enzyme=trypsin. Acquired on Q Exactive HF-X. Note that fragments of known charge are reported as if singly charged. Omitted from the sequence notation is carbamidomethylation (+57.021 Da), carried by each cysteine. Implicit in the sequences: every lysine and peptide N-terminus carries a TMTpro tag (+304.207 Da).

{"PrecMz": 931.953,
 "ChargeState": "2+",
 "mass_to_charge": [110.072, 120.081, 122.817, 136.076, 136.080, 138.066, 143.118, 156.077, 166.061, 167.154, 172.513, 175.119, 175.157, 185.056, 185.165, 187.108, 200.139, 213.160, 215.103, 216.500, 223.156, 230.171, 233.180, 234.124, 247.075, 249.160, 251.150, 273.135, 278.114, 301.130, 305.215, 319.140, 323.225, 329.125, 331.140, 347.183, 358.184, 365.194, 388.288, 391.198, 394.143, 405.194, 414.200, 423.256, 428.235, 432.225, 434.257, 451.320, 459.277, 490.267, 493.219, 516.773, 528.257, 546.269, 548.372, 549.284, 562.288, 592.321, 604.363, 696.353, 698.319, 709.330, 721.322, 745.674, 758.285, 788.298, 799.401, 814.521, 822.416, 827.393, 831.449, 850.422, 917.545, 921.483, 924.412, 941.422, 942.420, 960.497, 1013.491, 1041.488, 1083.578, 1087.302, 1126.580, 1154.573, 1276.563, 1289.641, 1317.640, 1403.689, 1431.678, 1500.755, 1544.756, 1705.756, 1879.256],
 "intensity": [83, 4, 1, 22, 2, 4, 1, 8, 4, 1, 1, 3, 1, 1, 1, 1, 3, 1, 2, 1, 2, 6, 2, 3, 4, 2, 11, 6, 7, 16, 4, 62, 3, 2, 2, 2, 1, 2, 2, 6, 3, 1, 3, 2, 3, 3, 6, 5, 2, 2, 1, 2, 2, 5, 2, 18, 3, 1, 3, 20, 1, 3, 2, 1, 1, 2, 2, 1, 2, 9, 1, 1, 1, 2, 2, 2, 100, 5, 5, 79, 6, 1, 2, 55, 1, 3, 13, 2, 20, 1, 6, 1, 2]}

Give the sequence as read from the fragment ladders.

Given a precursor m/z of 931.953 and a charge of 2+, the neutral mass equals 1861.891 Da.

Series: y; read from: C-terminus; start: water plus a proton (19.018):
y2 319.140: +300.122 = maybe H + Y, or N + W; order not shown
y3 432.225: +113.085 = L/I
y4 546.269: +114.044 = N
y5 709.330: +163.061 = Y
y6 822.416: +113.086 = L/I
y7 921.483: +99.067 = V
From the final y ion to the whole peptide (MH+): 941.42 = unidentified residues

b ions, from the N-terminus, starting at a proton (1.007):
b1 434.257: +433.250 = E with the terminal +304.21
b2 549.284: +115.027 = D
b3 696.353: +147.069 = F
b4 827.393: +131.040 = M
b5 942.420: +115.027 = D
b6 1041.488: +99.068 = V
b7 1154.573: +113.085 = L/I
b8 1317.640: +163.067 = Y
b9 1431.678: +114.038 = N
b10 1544.756: +113.078 = L/I
How far from the last b ion to MH+ minus water? 300.13 = maybe H + Y, or N + W; order not shown

Combined: EDFMDVLYNL(300.122 Da). These steps give only the mass of each gap. L = Leu or Ile.

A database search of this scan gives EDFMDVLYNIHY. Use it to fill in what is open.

HY weighs 300.122, for the gap of 300.122.
Its calculated mass is 1861.888 Da, and the precursor gives 1861.891.

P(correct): 99%
Peak assignments:
imm(H)	110.072
imm(F)	120.081
imm(Y)	136.076
int VL-CO	185.165
int DV-CO	187.108
int VL	213.160
int DV	215.103
int IH-CO	223.156
int MD	247.075
int IH	251.150
int YN	278.114
y2-H2O	301.130
cleaved tag	305.215
y2	319.140
int NIH	365.194
int LYN	391.198
int DFM	394.143
y3	432.225
b1	434.257
int VLYN	490.267
y4-H2O	528.257
y4	546.269
b2	549.284
b3	696.353
y5	709.330
a4	799.401
y6	822.416
b4	827.393
y7	921.483
b5-H2O	924.412
b5	942.420
a6	1013.491
b6	1041.488
a7	1126.580
b7	1154.573
a8	1289.641
b8	1317.640
a9	1403.689
b9	1431.678
b10	1544.756